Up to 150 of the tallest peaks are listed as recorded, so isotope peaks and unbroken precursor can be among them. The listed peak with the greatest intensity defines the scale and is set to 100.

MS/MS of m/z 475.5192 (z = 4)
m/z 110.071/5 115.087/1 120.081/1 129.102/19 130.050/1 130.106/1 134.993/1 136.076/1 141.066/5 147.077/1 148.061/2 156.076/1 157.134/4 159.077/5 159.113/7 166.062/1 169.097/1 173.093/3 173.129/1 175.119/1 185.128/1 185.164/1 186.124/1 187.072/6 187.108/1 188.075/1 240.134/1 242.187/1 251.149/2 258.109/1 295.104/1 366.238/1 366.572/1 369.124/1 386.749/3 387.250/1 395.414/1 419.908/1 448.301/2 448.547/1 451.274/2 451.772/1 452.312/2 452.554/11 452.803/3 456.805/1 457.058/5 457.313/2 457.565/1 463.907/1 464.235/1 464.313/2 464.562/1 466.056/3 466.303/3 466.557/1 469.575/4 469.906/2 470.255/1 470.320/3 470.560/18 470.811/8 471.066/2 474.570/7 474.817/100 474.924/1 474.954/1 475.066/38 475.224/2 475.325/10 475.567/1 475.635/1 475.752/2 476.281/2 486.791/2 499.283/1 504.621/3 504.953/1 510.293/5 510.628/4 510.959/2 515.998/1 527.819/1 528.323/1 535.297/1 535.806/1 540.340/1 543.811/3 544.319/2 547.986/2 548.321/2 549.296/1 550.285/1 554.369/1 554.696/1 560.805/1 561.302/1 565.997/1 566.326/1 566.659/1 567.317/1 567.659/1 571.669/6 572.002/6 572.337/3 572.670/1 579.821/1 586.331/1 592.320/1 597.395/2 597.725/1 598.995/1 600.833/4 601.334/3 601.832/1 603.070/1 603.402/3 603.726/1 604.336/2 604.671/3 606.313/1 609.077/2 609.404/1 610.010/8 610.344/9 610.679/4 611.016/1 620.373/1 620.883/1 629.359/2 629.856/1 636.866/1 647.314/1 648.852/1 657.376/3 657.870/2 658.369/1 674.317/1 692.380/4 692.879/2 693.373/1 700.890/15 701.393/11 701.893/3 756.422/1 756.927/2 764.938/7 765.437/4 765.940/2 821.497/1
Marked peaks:
y1-NH3: 130.05
y1: 147.08
a2: 159.08
b2: 187.07
b2 iso1: 188.08
b3: 258.11
y6++: 386.75
y6++ iso1: 387.25
y7++: 451.27
y7++ iso1: 451.77
int(KRGK): 470.32
y8++: 486.79
b5: 499.28
y13+++: 510.29
y13+++ iso1: 510.63
y13+++ iso2: 510.96
y9-NH3++: 535.30
y9++: 543.81
y14+++: 547.99
y14+++ iso1: 548.32
y15+++: 571.67
y15+++ iso1: 572.00
y15+++ iso2: 572.34
y15+++ iso3: 572.67
y10-NH3++: 592.32
y10++: 600.83
y10++ iso1: 601.33
y10++ iso2: 601.83
y16+++: 610.01
y16+++ iso1: 610.34
y16+++ iso2: 610.68
y16+++ iso3: 611.02
y11++: 657.38
y12-NH3++: 692.38
y12-NH3++ iso1: 692.88
y12++: 700.89
y12++ iso1: 701.39
y12++ iso2: 701.89
y13-NH3++: 756.42
y13-NH3++ iso1: 756.93
y13++: 764.94
y13++ iso1: 765.44
y13++ iso2: 765.94
Candidate sequences:
  ADALKSINNAEKRGKRQ [99%]
PTMs: none | Chemical formula: C78H139N29O26 | Precursor mass error: +1.6 ppm | Backbone bonds with an ion: 12 of 16 | Source protein: Small ribosomal subunit protein uS8 (RPS15A, P62244) | Location: 8-24 | Taxon: Homo sapiens | Residues the ladder does not order: K12-R16

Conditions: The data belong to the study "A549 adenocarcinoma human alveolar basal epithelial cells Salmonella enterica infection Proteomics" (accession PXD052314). The study's record names Escherichia coli and Homo sapiens. Sample details: strain: A549; material: cells. Digestion protocol: none (no protease). MS instrument: Orbitrap Exploris 480 | fragmentation: HCD.